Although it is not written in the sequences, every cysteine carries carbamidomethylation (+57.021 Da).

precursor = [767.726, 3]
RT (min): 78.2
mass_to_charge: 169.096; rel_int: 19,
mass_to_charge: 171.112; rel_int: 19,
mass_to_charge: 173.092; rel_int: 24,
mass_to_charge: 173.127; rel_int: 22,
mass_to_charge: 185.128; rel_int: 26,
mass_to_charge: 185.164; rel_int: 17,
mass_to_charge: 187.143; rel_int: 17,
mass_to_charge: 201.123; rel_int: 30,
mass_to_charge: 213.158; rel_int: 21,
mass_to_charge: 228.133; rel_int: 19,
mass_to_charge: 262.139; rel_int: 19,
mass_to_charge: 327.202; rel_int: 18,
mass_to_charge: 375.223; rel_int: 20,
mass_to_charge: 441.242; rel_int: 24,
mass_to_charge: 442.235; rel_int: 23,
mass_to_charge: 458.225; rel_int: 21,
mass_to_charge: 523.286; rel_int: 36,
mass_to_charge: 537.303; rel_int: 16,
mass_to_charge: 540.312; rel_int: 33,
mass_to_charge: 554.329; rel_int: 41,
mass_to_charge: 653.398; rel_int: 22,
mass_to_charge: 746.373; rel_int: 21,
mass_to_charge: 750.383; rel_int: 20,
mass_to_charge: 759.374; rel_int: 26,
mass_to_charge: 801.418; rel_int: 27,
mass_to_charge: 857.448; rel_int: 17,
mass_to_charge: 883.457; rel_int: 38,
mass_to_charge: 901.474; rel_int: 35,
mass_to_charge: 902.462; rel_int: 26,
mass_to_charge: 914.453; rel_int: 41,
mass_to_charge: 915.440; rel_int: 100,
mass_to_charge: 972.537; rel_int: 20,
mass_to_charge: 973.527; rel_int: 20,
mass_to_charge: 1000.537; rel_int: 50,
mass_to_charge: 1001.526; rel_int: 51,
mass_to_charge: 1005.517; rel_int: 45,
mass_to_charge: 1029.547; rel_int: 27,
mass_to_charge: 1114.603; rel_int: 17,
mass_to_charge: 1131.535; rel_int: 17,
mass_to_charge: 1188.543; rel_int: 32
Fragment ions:
262.139 → y(2)
375.223 → y(3)
915.440 → y(8)
458.225 → y(8)++
1188.543 → y(11)
901.474 → b(8)
1000.537 → b(9)
883.457 → b(8)-H2O
442.235 → b(8)-H2O++
187.143 → a(2)
Interpretation: TLRQDSVTVLGTDPAQEN[Deamidated]LDK
Probability: 0.55
Lower-ranked matches: TLRQDSVTVLGTDPAQ[Deamidated]ENLDK, 0.25
Observed mass: 2300.156 Da

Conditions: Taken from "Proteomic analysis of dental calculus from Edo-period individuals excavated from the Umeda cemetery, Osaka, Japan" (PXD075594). Experimental condition: organism: Homo sapiens; material: dental calculus (archaeological). Digestion: trypsin. The spectra come from Q Exactive Plus, and fragmentation was by HCD.